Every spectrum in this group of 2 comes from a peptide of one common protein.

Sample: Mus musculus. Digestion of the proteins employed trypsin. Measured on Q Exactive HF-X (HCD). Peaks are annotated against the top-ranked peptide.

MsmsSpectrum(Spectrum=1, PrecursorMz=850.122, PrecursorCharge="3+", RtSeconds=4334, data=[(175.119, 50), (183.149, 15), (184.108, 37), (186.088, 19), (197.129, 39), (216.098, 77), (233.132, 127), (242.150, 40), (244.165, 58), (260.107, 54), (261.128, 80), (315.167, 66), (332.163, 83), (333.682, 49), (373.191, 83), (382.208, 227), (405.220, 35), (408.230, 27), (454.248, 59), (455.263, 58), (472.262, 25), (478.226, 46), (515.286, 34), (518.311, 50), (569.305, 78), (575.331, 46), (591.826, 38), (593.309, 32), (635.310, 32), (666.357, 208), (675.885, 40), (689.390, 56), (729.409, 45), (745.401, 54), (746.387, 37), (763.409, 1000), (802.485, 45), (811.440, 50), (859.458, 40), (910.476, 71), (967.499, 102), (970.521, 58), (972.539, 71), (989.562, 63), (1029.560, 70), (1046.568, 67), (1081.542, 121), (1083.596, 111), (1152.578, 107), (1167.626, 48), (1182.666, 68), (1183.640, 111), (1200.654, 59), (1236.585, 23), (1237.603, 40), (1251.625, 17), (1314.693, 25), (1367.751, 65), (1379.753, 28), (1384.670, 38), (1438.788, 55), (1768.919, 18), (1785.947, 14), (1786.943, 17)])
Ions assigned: 186.088 = AN internal | 197.129 = VP internal | 244.165 = y2 | 260.107 = b2 | 333.682 = y8 2+ | 373.191 = b3 | 382.208 = y9 2+ | 454.248 = b4-H2O | 455.263 = y5 | 472.262 = b4 | 515.286 = b10-NH3 2+ | 518.311 = PHGLL internal | 569.305 = b5 | 575.331 = PHGLLG internal | 591.826 = b12-H2O 2+ | 666.357 = y8 | 746.387 = y9-NH3 | 763.409 = y9 | 910.476 = y10 | 967.499 = y11 | 972.539 = b9-NH3 | 989.562 = b9 | 1029.560 = b10-NH3 | 1081.542 = y12 | 1152.578 = y13 | 1200.654 = b12 | 1379.753 = b14-NH3 | 1768.919 = b18-NH3 | 1785.947 = b18 | 1786.943 = b18 13C
Sequence: QMLVPHGLLGPGPVANGFPPGGPGGPK
Confidence: very strong, 99%

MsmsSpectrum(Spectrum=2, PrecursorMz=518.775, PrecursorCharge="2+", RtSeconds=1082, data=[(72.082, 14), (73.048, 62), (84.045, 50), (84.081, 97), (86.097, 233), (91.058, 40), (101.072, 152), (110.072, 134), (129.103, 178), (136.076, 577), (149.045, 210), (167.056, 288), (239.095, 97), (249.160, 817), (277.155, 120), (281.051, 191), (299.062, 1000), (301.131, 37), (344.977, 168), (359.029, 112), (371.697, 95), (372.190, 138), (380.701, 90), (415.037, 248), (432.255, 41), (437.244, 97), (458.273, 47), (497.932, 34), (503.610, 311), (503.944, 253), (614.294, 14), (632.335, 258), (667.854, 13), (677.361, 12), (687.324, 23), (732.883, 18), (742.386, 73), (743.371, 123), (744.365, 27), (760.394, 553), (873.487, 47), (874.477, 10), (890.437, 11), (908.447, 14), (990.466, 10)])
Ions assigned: 84.045 = imm(E-H2O) | 84.081 = imm(K-NH3) | 86.097 = imm(L/I) | 101.072 = imm(Q) | 129.103 = y1-H2O | 136.076 = imm(Y) | 249.160 = a2 | 277.155 = b2 | 371.697 = y6-H2O 2+ | 380.701 = y6 2+ | 432.255 = y3 | 437.244 = y7 2+ | 632.335 = y5 | 742.386 = y6-H2O | 744.365 = b6-NH3 | 760.394 = y6 | 873.487 = y7 | 890.437 = b7
Sequence: YIQAEREK
Confidence: very strong, 99%

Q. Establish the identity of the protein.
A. Serine/threonine-protein phosphatase 1 regulatory subunit 10 (Ppp1r10, Q80W00).

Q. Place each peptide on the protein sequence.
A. YIQAEREK (484-491), QMLVPHGLLGPGPVANGFPPGGPGGPK (612-638).

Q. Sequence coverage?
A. The sequence coverage is 35 of 888 residues, equal to 4%.